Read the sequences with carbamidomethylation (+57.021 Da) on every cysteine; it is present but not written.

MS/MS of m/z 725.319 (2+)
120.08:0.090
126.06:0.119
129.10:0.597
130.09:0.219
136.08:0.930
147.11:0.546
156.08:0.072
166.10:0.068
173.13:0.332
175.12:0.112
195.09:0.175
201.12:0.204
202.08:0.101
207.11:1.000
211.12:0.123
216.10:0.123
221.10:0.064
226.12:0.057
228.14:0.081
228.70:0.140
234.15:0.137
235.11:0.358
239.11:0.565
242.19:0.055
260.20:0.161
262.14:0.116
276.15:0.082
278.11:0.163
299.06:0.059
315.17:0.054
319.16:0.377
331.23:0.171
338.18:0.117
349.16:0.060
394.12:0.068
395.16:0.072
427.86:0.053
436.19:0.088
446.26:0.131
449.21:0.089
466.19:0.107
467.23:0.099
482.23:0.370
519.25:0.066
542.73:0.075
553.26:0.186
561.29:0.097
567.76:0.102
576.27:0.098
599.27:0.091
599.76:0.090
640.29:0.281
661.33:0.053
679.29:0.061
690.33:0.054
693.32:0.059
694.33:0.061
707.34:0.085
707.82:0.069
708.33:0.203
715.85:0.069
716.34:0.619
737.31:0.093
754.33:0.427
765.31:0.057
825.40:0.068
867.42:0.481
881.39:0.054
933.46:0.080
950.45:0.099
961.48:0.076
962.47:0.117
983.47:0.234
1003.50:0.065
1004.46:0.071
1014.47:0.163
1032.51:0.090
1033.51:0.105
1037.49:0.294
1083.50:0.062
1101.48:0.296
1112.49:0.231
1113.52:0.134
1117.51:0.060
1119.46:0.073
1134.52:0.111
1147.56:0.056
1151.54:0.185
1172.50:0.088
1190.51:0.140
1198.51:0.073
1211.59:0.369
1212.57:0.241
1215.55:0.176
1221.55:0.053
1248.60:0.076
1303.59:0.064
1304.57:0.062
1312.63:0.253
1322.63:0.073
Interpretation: AYNSM(ox)LNSAYGDK
ID confidence: firm
Alternative assignments: none found
Modified residues: oxidation on M5; Chemical formula: C61H92N16O23S; Share of listed intensity explained: 47%; Bond coverage: 11 of 12; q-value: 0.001; Observed mass: 1448.623 Da; Residues the ladder does not order: A1-Y2
Annotated peaks: 129.10 -> y1-H2O | 130.09 -> y1-NH3 | 136.08 -> Imm-Y | 147.11 -> y1 | 207.11 -> a2 | 235.11 -> b2 | 262.14 -> y2 | 319.16 -> y3 | 436.19 -> b4 | 482.23 -> y4 | 542.73 -> y10-NH3++ | 553.26 -> y5 | 599.27 -> y11-H2O++ | 599.76 -> y11-NH3++ | 640.29 -> y6 | 679.29 -> b6-NH3 | 693.32 -> prec-CH4SO++ | 737.31 -> y7-NH3 | 754.33 -> y7 | 867.42 -> y8 | 950.45 -> y9-CH4SO | 1014.47 -> y9 | 1037.49 -> y10-CH4SO | 1101.48 -> y10 | 1151.54 -> y11-CH4SO | 1198.51 -> y11-NH3 | 1215.55 -> y11

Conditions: Protease used: trypsin. For these measurements the instrument was Q Exactive HF and fragmentation was done by HCD.